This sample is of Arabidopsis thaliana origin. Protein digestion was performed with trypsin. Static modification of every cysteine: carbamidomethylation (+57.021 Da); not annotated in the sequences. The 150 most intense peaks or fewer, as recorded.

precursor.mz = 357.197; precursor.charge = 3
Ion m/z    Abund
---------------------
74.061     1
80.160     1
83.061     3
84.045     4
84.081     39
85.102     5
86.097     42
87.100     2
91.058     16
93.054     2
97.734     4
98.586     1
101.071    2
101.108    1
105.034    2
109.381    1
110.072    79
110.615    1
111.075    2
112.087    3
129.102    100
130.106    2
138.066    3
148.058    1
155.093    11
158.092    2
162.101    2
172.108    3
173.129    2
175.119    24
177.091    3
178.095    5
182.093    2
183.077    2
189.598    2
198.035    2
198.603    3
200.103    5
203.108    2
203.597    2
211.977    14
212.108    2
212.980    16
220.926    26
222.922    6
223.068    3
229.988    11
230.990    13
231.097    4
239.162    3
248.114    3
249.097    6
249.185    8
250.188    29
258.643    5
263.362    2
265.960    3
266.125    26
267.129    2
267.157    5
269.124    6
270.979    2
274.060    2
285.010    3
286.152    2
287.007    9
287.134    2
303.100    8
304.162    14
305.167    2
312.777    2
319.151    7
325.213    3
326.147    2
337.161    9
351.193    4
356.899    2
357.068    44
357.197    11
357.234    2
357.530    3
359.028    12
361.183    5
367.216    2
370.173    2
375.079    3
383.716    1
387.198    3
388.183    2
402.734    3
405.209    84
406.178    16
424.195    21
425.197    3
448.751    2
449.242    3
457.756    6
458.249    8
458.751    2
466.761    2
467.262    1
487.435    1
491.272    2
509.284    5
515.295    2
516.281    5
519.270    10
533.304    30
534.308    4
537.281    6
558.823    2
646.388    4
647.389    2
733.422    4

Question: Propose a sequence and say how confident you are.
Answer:
  HQASLKTER (prob. 0.99)

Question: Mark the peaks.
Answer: 74.06 immonium T, 84.05 immonium E-18, 84.08 immonium K-17, 86.10 immonium L/I, 87.10 immonium L/I M+1, 101.07 immonium Q, 101.11 immonium K, 110.07 immonium H, 111.08 immonium H M+1, 112.09 immonium R-17, 158.09 y1-17, 172.11 internal-QA-28, 175.12 y1, 200.10 internal-QA, 203.11 y3^2, 203.60 b4-18^2, 231.10 internal-TE, 248.11 b2-18, 249.10 b2-17, 258.64 y4-17^2, 266.13 b2, 267.13 b2 M+1, 267.16 y4^2, 286.15 y2-18, 287.13 y2-17, 304.16 y2, 305.17 y2 M+1, 319.15 b3-18, 337.16 b3, 351.19 prec-18^3, 357.20 prec^3, 357.53 prec^3 M+1, 367.22 y6^2, 383.72 b7^2, 387.20 y3-18, 388.18 y3-17, 402.73 y7^2, 405.21 y3, 406.18 b4-18, 424.20 b4, 425.20 b4 M+1, 457.76 y8-18^2, 458.25 y8-17^2, 458.75 y8-17^2 M+1, 466.76 y8^2, 467.26 y8^2 M+1, 509.28 a5, 515.30 y4-18, 516.28 y4-17, 519.27 b5-18, 533.30 y4, 534.31 y4 M+1, 537.28 b5, 646.39 y5, 647.39 y5 M+1, 733.42 y6